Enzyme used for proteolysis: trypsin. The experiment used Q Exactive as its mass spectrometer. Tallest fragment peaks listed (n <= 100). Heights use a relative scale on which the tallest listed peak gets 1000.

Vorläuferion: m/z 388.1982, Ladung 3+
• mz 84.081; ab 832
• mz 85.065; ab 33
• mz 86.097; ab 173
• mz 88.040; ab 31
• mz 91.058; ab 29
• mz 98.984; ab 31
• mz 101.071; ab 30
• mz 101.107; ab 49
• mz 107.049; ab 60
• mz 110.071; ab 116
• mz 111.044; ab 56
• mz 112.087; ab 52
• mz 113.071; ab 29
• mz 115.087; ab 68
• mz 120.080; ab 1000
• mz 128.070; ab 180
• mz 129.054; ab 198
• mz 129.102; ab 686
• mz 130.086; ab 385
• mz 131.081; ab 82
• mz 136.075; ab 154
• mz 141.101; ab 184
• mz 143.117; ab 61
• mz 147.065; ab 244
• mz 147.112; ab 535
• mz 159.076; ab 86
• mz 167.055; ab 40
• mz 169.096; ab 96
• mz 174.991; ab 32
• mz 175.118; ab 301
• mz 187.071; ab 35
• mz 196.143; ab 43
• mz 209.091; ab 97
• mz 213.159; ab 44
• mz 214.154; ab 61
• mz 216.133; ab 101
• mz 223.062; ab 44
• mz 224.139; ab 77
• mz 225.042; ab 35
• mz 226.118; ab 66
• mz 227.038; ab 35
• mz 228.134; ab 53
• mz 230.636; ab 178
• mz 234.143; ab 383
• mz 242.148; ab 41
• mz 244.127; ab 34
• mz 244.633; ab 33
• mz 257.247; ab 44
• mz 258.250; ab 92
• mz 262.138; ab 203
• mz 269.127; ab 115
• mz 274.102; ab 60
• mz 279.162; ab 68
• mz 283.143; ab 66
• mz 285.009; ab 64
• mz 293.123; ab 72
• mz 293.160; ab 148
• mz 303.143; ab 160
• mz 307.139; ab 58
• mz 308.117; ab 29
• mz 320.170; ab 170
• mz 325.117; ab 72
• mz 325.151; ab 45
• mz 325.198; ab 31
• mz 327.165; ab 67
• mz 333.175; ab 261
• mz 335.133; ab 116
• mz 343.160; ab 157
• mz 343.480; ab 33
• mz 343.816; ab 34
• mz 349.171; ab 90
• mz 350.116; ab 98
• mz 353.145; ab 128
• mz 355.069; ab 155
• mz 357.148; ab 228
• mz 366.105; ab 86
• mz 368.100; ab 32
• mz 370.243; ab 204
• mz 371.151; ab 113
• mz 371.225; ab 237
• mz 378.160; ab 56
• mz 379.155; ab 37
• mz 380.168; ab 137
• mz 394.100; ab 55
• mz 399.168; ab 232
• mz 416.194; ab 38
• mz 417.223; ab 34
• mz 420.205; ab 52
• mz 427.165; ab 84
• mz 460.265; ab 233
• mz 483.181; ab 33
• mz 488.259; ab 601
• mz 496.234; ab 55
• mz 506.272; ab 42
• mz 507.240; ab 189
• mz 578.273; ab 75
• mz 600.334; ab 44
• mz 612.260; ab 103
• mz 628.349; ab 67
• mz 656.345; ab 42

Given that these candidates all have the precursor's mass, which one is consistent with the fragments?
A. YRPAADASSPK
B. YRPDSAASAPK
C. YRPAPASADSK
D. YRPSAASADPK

Selected: C, YRPAPASADSK. Per candidate, the matched b and y ions number 5 for A, 3 for B, 12 for C and 3 for D.

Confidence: high
Matched peaks:
84.081 → immonium K-NH3
88.040 → immonium D
101.107 → immonium K
112.087 → immonium R-NH3
129.102 → y(1)-H2O
130.086 → y(1)-NH3
136.075 → immonium Y
147.112 → y(1)
216.133 → y(2)-H2O
234.143 → y(2)
244.633 → b(4)²⁺
274.102 → internal SAD
293.160 → b(5)²⁺
303.143 → b(2)-NH3
320.170 → b(2)
325.198 → internal RPA
327.165 → internal APAS
349.171 → y(3)
417.223 → b(3)
420.205 → y(4)
460.265 → a(4)
488.259 → b(4)
507.240 → y(5)
578.273 → y(6)
628.349 → a(6)
656.345 → b(6)